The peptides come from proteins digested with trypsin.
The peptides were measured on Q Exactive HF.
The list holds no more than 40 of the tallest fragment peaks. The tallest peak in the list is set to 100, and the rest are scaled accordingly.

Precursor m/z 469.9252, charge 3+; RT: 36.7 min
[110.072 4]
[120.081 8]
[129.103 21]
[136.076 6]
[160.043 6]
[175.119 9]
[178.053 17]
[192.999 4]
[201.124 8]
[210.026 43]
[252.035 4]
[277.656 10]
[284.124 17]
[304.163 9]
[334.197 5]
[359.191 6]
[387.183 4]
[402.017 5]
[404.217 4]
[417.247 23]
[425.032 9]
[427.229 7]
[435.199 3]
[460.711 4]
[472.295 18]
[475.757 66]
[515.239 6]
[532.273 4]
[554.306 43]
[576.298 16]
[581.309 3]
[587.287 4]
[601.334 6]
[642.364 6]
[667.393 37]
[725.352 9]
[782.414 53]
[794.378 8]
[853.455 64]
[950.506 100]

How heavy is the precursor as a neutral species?
With 1.00728 as the proton mass, (m/z − 1.00728) × 3 = 1406.754 Da.

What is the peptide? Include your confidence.
1) TKEVPADLHIER, confident, 99%

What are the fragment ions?
- 110.07: immonium H
- 175.12: y(1)+
- 277.66: y(4)++
- 284.12: internal PAD
- 304.16: y(2)+
- 334.20: y(5)++
- 359.19: b(3)+
- 417.25: y(3)+
- 427.23: y(7)++
- 475.76: y(8)++
- 554.31: y(4)+
- 667.39: y(5)+
- 782.41: y(6)+
- 853.46: y(7)+
- 950.51: y(8)+

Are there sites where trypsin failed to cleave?
Number missed: 1, directly after K2.

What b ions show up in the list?
b3.

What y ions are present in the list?
y1, y2, y3, y4, y5, y6, y7 and y8.